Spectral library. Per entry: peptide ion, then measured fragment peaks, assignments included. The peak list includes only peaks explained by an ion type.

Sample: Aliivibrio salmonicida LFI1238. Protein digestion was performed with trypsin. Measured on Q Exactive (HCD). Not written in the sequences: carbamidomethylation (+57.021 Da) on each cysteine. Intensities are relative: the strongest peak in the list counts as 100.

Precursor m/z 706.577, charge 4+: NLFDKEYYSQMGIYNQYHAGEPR
200.139 82 a2
216.098 14 int SQ
228.134 23 b2
255.145 10 y2-17
272.171 100 y2
278.113 9 int YN
375.203 10 b3
458.236 24 y4
520.241 9 int FDKE
529.273 32 y5
536.254 12 y9^2
617.784 32 y10^2
666.332 42 y6
702.836 32 y12^2
747.367 8 b6
768.358 16 y13^2
829.394 27 y7
910.428 14 b7
957.451 12 y8
1071.497 19 y9
1234.559 21 y10
Probability: 99%

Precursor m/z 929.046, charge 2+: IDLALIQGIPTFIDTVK
129.102 11 y1-18
147.113 10 y1
157.134 11 int LA-28
185.128 26 int LA
199.108 8 int PT
199.180 11 int LI-28
201.123 15 a2
227.175 10 int LI
229.118 36 b2
242.150 13 int IQ
298.212 26 int LAL
299.171 13 int IQG
300.155 71 int DLA
328.166 9 int PTF-18
342.202 55 b3
346.176 13 int PTF
347.229 12 y3
385.244 14 a4
395.229 12 b4-18
413.239 100 b4
459.260 9 int IPTF
462.258 17 y4
498.328 15 a5
526.323 40 b5
574.287 21 int PTFID
575.340 9 y5
902.498 8 y8-18
920.508 85 y8
1033.595 8 y9
1090.615 38 y10
1201.650 29 y11-17
1218.674 14 y11
1331.758 17 y12
Probability: 90%